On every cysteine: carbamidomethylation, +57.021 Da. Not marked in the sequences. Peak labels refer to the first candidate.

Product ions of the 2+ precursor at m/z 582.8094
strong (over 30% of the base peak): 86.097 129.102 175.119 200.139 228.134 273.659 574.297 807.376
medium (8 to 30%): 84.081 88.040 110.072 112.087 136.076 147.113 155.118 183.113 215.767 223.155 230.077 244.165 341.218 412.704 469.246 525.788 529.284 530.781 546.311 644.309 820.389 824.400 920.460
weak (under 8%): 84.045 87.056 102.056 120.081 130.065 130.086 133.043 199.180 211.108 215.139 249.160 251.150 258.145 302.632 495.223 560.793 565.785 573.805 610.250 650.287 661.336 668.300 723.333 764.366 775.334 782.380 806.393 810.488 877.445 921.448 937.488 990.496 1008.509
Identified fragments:
y1 +R: 175.12
y4 +NTR: 546.31
y4++: 273.66
y5 +D: 661.34
y6 +Y: 824.40
y6++: 412.70
y7 +I: 937.49
y7++: 469.25
y8++ +L: 525.79
b2 +NL: 228.13
b3 +I: 341.22
b8: 990.50
y4-NH3: 529.28
y5-NH3: 644.31
y6-H2O: 806.39
y6-NH3: 807.38
y7-NH3: 920.46
b2-NH3: 211.11
a1: 87.06
a2: 200.14
prec-H2O++: 573.81
prec-NH3++: 574.30
int(DN): 230.08
imm. L/I: 86.10
imm. D: 88.04
imm. R-NH3: 112.09
imm. Y: 136.08
Interpretation: NLIYDNTRR
Chance of being right: 99%
PTMs: none
Chemical formula: C49H81N17O16
Calculated mass: 1163.6047 Da
Intensity explained: 67%
Protein match: Ndr (EmuJ_001065500, A0A068YLB9)
Species: Echinococcus multilocularis
Neutral mass: 1163.604 Da

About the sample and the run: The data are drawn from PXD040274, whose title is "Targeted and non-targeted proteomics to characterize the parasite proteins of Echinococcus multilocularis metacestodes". Sample origin: Echinococcus multilocularis. Sample details: material: metacestode vesicle tissue; method: nanoLC C18, Q Exactive, data-dependent label-free. The digest was prepared with trypsin. MS2 fragmentation method: HCD.